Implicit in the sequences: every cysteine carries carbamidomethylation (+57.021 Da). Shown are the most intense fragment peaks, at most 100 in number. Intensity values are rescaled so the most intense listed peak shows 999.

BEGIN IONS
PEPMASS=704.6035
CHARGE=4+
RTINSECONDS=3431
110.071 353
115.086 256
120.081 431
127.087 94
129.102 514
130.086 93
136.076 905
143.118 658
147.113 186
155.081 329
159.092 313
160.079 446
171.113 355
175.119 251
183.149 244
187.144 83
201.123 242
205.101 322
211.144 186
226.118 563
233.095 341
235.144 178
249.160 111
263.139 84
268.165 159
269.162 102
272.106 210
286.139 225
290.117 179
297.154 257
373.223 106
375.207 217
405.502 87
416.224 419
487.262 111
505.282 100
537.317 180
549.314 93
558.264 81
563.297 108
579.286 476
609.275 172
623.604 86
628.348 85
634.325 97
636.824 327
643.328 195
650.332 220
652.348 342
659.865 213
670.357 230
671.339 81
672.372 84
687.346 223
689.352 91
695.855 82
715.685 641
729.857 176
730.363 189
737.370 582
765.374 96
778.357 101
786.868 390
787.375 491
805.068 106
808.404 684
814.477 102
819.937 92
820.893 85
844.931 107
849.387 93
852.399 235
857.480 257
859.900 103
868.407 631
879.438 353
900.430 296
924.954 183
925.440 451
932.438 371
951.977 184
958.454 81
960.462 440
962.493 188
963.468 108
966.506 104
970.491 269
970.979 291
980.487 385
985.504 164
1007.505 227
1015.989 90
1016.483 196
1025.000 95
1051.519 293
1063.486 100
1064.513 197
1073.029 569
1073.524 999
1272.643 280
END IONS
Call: MTGLGPLPQALYNGEPFKHEEMNIK at M+1
How sure: 90%
Formula: C126H196N32O37S2
Calculated mass: 2813.3881 Da
Explained intensity: 48%
From protein: UDP-glucose:glycoprotein glucosyltransferase 2 (UGGT2, Q9NYU1)
Protein positions: 612-636
Taxon: Homo sapiens
Neutral mass: 2814.385 Da (M+1 peak)
Residues the ladder does not order: M1-T2, L4-L7, P8-Q9, G14-E15, P16-K18, H19-E20, M22-N23
Peaks accounted for: 147.113: y(1), 505.282: y(4), 634.325: y(5), 900.430: y(7), 1272.643: y(10), 636.824: y(10)++, 729.857: y(12)++, 786.868: y(13)++, 868.407: y(14)++, 579.286: y(14)+++, 924.954: y(15)++, 960.462: y(16)++, 1073.029: y(18)++, 715.685: y(18)+++, 233.095: b(2), 290.117: b(3), 670.357: b(7), 966.506: b(10), 852.399: b(23)+++, 129.102: y(1)-H2O, 130.086: y(1)-NH3, 778.357: y(13)-NH3++, 859.900: y(14)-NH3++, 1015.989: y(17)-NH3++, 1064.513: y(18)-NH3++, 272.106: b(3)-H2O, 652.348: b(7)-H2O, 205.101: a(2), 268.165: int LGP, 297.154: int PQA, 373.223: int PFK, 687.346: int PQALYN, 110.071: imm(H), 120.081: imm(F), 136.076: imm(Y), 730.363: y(12)++ isotope, 787.375: y(13)++ isotope, 1016.483: y(17)-NH3++ isotope, 1073.524: y(18)++ isotope

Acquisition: Species: Homo sapiens. Protease used: trypsin. Dissociation method: HCD.